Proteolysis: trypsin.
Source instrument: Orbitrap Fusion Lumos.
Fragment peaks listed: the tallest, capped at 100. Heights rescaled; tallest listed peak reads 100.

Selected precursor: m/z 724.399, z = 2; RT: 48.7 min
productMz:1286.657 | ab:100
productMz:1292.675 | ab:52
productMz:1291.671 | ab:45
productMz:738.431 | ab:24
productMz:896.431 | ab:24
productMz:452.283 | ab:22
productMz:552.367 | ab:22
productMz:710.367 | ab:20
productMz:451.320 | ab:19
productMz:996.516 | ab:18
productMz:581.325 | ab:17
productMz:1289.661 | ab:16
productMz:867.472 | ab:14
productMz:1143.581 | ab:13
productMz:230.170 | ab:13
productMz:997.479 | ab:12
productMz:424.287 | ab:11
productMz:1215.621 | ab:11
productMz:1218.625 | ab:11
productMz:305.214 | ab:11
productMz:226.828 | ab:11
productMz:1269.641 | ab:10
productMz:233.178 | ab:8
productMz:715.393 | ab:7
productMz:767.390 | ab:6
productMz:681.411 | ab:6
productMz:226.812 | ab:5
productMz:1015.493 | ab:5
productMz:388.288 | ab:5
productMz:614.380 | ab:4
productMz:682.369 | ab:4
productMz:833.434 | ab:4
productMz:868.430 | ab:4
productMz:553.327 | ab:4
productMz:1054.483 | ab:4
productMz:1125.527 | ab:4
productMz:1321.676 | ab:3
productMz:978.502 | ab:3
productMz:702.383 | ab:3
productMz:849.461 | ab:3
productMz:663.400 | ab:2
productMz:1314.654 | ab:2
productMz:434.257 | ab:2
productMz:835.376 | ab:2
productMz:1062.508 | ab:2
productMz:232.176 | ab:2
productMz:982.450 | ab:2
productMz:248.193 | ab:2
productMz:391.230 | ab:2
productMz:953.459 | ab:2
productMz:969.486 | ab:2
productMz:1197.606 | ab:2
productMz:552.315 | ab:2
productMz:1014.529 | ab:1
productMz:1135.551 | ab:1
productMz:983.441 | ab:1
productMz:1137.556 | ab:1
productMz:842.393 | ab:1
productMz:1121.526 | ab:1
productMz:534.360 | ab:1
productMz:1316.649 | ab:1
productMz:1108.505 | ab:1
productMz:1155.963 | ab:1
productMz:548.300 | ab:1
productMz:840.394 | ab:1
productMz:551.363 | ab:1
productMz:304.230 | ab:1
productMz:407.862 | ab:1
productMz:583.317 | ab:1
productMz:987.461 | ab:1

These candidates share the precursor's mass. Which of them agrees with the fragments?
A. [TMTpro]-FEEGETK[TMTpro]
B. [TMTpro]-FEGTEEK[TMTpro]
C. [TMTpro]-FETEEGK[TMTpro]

It is A, [TMTpro]-FEEGETK[TMTpro].

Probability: 0.99
Assignments:
ion	m/z
tag ion	305.214
a1	424.287
y1	451.320
b1	452.283
y2-H2O	534.360
y2	552.367
a2	553.327
b2	581.325
y3-H2O	663.400
y3	681.411
a3	682.369
b3	710.367
precursor-H2O++	715.393
y4	738.431
b4	767.390
y5-H2O	849.461
y5	867.472
b5	896.431
a6	969.486
y6-H2O	978.502
y6	996.516
b6	997.479